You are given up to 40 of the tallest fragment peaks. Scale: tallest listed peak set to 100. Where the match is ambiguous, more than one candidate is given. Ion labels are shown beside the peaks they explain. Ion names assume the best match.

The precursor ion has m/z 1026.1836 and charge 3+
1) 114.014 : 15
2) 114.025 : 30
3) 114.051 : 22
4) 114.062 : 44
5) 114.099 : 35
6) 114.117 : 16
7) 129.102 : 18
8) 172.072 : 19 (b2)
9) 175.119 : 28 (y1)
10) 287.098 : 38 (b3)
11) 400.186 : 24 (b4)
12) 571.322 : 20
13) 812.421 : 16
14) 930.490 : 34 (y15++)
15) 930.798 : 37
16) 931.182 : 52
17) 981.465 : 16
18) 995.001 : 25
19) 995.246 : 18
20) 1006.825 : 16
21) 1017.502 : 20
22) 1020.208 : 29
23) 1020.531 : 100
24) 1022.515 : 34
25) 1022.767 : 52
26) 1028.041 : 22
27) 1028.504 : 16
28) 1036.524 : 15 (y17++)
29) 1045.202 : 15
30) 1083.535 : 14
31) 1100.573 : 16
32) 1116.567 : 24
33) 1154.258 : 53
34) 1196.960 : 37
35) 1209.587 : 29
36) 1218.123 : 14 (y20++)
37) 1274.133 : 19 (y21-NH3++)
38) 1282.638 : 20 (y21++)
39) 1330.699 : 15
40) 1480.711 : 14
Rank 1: NGDIIEYSIPDRTLNVC(pam)LSEEEIARR
Confidence in the match: 0.30
Other contenders: another sequence or form, 0.70

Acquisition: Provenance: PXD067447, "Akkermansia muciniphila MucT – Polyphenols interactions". Organism(s): Akkermansia muciniphila ATCC BAA-835. Peptides were generated by digestion with trypsin. Spectra were recorded on Orbitrap Exploris 480 using HCD fragmentation.